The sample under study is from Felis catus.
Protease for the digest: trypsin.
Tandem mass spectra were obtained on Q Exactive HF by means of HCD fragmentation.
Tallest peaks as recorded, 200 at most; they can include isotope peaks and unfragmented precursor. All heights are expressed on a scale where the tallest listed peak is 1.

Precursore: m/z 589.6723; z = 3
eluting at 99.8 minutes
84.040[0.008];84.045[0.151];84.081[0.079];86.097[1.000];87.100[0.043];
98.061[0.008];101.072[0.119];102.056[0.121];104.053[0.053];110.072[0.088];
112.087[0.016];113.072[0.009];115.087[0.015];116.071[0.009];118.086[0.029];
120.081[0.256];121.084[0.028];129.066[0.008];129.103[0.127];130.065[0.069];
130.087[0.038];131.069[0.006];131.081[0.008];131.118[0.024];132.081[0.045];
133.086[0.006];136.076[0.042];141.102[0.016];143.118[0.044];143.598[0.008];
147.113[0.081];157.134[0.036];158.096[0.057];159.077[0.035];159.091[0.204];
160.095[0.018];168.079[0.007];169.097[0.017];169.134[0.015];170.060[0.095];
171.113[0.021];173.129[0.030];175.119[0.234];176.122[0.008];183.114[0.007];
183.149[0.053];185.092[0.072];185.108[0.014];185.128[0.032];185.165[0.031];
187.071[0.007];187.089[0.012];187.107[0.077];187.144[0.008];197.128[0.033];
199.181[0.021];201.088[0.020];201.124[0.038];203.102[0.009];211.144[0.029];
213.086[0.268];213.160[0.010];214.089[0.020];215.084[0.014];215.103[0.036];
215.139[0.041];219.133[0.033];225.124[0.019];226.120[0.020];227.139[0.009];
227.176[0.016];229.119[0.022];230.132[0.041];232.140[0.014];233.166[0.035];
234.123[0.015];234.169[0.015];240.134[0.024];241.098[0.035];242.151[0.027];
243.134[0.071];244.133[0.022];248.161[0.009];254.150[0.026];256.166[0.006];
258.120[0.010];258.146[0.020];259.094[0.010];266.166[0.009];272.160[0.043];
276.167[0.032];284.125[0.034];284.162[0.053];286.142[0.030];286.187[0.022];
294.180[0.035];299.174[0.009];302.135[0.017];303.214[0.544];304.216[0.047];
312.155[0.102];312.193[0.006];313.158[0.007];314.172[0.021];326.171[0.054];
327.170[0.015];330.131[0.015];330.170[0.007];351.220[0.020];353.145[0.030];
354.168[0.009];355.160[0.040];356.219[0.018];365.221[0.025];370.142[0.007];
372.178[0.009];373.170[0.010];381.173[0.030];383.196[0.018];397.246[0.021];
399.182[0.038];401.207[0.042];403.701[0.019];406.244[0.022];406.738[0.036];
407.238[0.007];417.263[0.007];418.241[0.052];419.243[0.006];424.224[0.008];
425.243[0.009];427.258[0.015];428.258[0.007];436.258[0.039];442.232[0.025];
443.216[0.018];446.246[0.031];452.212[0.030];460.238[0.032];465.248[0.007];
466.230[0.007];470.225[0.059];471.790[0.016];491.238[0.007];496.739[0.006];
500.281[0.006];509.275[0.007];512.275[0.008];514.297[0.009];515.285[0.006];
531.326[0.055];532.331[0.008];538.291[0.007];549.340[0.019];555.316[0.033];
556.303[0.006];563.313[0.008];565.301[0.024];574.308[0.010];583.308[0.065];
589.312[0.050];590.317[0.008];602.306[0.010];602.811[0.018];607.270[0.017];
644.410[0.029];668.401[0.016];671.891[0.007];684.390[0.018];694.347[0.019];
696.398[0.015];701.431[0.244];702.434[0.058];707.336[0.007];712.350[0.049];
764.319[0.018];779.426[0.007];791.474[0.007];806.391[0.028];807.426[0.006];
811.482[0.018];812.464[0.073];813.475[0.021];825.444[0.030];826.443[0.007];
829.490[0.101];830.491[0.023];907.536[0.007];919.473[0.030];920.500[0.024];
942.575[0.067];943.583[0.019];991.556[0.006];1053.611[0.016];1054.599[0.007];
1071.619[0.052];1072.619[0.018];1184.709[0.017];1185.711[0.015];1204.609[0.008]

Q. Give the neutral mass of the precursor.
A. Take the m/z, subtract 1.00728, multiply what remains by 3, and you get 1765.995 Da.

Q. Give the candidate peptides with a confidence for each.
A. LPDVSALELQGLIDKR, firm

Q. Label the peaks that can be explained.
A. L/I immonium (86.10), y2 (303.21), int(PD) (213.09), y6 (701.43), y1 (175.12), E-H2O immonium (84.05), E immonium (102.06), Q immonium (101.07), int(PDV) (312.16), y7 (829.49), K-NH3 immonium (84.08), int(VS) (187.11), y7-NH3 (812.46), int(PD-CO) (185.09), int(LE) (243.13), y8 (942.58), b6 (583.31), int(PDVSA) (470.23), y6 13C (702.43), y4 (531.33), b3 (326.17), a2 (183.15), y9 (1071.62), y3 (418.24), y2 13C (304.22), int(GL-CO) (143.12), int(SAL) (272.16), L/I immonium 13C (87.10), int(LE-CO) (215.14), int(ID-CO) (201.12), int(AL-CO) (157.13), int(DV) (215.10), y7-NH3++ (406.74), int(SA) (159.08), int(DVS-H2O) (284.13), a6 (555.32), int(AL) (185.13), b8 (825.44), b2 (211.14), y5 (644.41), int(LQ) (242.15), int(SAL-H2O) (254.15), b6-H2O (565.30), int(VSA-H2O) (240.13), y7 13C (830.49), y7-H2O++ (406.24), y2-NH3 (286.19), int(ID) (229.12), int(GL) (171.11), int(LI-CO) (199.18), int(ALE) (314.17), y7-NH3 13C (813.48), a4 (397.25), int(PD) 13C (214.09), int(VSA) (258.15), y6++ (351.22), int(LE-H2O) (225.12), y8 13C (943.58), int(LEL) (356.22), y7-H2O (811.48), y9 13C (1072.62), int(VS-H2O) (169.10), int(DVS) (302.14), y10 (1184.71), a7 (668.40), y9-H2O (1053.61), y8++ (471.79), R-NH3 immonium (112.09), int(LI) (227.18), b7 (696.40), y10 13C (1185.71), int(ALEL) (427.26), int(DVSA) (373.17), int(LQG) (299.17), y4-NH3 (514.30), b4 (425.24), y4++ (266.17), int(SA-CO) (131.08), b5 (512.28), y2-NH3++ (143.60), y4 13C (532.33), y1 13C (176.12), y7-NH3++ 13C (407.24), int(ALEL) 13C (428.26), y12++ (671.89), y9-NH3 (1054.60), int(PDV) 13C (313.16), b8 13C (826.44), b8-H2O (807.43), y3 13C (419.24)